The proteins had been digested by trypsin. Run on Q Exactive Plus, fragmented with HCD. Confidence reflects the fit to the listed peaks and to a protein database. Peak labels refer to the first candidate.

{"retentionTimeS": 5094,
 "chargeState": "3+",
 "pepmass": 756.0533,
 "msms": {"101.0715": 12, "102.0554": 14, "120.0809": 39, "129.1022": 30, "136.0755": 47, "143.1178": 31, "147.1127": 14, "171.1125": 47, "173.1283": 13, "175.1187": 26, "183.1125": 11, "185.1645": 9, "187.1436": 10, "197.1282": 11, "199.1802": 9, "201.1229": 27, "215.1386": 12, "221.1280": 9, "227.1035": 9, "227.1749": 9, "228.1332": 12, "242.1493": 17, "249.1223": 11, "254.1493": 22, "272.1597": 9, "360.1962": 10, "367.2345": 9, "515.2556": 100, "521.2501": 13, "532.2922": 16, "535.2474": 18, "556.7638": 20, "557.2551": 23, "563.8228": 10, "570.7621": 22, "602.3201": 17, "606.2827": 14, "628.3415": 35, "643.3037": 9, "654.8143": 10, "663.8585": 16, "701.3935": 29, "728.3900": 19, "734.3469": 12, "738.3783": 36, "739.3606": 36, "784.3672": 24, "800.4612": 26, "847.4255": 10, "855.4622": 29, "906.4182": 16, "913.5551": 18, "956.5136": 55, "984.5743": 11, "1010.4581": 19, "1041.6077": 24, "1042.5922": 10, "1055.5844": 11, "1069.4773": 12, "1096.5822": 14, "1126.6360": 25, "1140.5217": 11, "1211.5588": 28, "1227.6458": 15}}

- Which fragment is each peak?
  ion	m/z
y1	175.1187
y5	515.2556
y6	628.3415
y8	855.4622
y9	956.5136
y10	1055.5844
y11	1126.6360
y11 2+	563.8228
y14 2+	738.3783
b2	249.1223
b8	906.4182
b9	1069.4773
b9 2+	535.2474
b10	1140.5217
b10 2+	570.7621
b11	1211.5588
b11 2+	606.2827
a2	221.1280
VT-CO internal	173.1283
VT-H2O internal	183.1125
VT internal	201.1229
VQ internal	228.1332
QL internal	242.1493
AVT-H2O internal	254.1493
AVT internal	272.1597
Imm-Q	101.0715
Imm-E	102.0554
Imm-F	120.0809
Imm-Y	136.0755

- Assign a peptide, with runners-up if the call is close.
  - FTEKDGIDYAAVTVQLPGGER 0.99
Likely interfering peptide: AVLGEGALVVLEGQR (2+), giving b2 171.1125, y3 360.1962, y6 701.3935, y7 800.4612, y10 1041.6077